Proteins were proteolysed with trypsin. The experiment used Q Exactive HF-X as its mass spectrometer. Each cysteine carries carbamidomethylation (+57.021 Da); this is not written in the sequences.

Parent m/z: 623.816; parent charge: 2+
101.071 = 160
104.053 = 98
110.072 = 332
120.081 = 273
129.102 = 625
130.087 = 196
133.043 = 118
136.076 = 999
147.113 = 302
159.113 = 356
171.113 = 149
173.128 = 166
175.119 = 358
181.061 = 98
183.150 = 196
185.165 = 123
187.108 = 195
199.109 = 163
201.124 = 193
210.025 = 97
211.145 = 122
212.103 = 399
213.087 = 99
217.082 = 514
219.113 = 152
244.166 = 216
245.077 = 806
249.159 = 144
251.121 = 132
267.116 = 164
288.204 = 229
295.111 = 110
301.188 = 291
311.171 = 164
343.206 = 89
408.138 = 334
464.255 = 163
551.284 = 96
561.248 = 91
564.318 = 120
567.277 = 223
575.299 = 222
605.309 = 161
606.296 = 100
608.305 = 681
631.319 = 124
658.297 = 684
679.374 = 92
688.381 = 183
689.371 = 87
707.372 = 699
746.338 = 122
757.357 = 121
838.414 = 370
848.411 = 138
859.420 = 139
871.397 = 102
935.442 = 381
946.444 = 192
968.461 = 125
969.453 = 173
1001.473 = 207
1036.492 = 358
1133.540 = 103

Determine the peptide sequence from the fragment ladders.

Neutral precursor mass: 1245.617 Da, from m/z 623.816 at charge 2+.

From a start of water plus a proton (19.018), the y ions read from the C-terminal end:
y1 175.119: +156.101 = R
y3 343.206: +168.087 = a gap that may be A + P (this step gives no order)
y5 575.299: +232.093 = a gap that may be M + T (this step gives no order)
y6 688.381: +113.082 = L/I
y7 848.411: +160.030 = C(+57.02)
y8 935.442: +87.031 = S
y9 1036.492: +101.050 = T
y10 1133.540: +97.048 = P
MH+ - last y ion: 113.08 = L/I

Combined: LPTSCL{232.093}{168.087}R. These steps give only the mass of each gap. L is written for L/I.

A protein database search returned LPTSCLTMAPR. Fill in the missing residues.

TM accounts for the 232.093 gap (calc. 232.088).
AP accounts for the 168.087 gap (calc. 168.090).
Calculated mass 1245.621 Da; observed 1245.617 Da.

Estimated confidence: almost certain
Peak labels: 104.053 -> immonium M, 133.043 -> immonium C(cam), 175.119 -> y1, 183.150 -> a2, 211.145 -> b2, 343.206 -> y3, 567.277 -> y10++, 575.299 -> y5, 688.381 -> y6, 848.411 -> y7, 935.442 -> y8, 1036.492 -> y9, 1133.540 -> y10